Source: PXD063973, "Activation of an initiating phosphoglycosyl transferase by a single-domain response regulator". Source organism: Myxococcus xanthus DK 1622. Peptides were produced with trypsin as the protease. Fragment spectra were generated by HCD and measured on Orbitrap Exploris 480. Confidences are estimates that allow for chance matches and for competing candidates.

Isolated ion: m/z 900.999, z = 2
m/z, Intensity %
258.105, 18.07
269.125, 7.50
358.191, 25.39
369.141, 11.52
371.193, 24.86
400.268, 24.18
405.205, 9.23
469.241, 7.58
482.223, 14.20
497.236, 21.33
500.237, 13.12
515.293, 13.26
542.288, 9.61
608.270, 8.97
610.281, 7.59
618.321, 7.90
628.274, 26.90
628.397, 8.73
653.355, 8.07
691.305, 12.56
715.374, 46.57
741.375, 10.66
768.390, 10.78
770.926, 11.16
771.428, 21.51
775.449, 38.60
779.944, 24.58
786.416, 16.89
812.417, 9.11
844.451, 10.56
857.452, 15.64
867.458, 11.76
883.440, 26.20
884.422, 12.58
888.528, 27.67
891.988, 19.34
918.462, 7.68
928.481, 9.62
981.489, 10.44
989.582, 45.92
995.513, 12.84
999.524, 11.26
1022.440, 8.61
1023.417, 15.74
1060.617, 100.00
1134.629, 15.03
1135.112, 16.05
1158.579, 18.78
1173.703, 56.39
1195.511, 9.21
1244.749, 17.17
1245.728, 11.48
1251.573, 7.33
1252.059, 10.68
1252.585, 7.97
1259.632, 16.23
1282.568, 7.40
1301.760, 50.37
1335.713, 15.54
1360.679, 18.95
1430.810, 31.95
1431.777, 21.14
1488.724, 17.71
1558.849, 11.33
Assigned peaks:
- 400.27: y3
- 515.29: y4
- 775.45: y6
- 888.53: y7
- 989.58: y8
- 1060.62: y9
- 1173.70: y10
- 1244.75: y11
- 1301.76: y12
- 1430.81: y13
- 1558.85: y14
- 779.94: y14^2+
- 844.45: y15^2+
- 371.19: b3
- 500.24: b4
- 741.38: b7
- 812.42: b8
- 770.93: y14-H2O^2+
- 771.43: y14-NH3^2+
- 482.22: b4-H2O
- 610.28: b6-H2O
- 891.99: precursor-H2O^2+
Assignment: LEQEGAIATLFIDRPK, probability 0.99
Mods: none; Elemental formula: C81H133N21O25; Theoretical neutral mass: 1799.9781 Da; Matched intensity: 50%; Cleavages seen: 12 of 15; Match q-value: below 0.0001; Organism: Myxococcus xanthus; Precursor neutral mass: 1799.983 Da; Order not shown by the fragments: F11-I12, R14-K16